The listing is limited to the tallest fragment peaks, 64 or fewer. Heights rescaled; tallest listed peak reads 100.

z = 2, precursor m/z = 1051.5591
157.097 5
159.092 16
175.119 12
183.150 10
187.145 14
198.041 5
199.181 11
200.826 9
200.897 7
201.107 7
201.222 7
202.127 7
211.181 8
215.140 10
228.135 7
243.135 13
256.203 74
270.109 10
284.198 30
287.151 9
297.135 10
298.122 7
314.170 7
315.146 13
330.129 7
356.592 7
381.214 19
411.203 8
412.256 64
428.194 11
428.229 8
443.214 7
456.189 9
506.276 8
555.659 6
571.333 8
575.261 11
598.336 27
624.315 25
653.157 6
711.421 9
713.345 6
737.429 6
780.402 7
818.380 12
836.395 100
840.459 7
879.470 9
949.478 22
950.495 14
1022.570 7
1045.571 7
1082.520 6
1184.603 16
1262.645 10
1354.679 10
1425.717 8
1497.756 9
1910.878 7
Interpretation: (cam)-IIQWLEAEIIPDGWFSK
Conf.: fair
Measured neutral mass: 2101.104 Da
Marked peaks: y7 836.40 | a2 256.20 | b3 412.26 | b2 284.20 | b4 598.34 | y5 624.32 | y8 949.48 | y3 381.21 | immonium W 159.09 | internal LE 243.14 | internal QW 315.15 | y7-H2O 818.38 | internal LE-CO 215.14 | y11 1262.65 | internal PDG 270.11 | b5 711.42 | internal PDGW 456.19 | internal QW-CO 287.15 | internal IQW 428.23 | internal LEAE 443.21 | internal LEA 314.17 | b6 840.46 | internal EAE 330.13

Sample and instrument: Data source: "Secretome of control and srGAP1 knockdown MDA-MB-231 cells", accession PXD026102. The sample is from Homo sapiens. Conditions of this sample: strain: MDA-MB-231; material: conditioned medium (secretome); health: breast cancer; time: 48 h conditioning. Proteins were proteolysed with trypsin. Spectra were acquired on Q Exactive HF.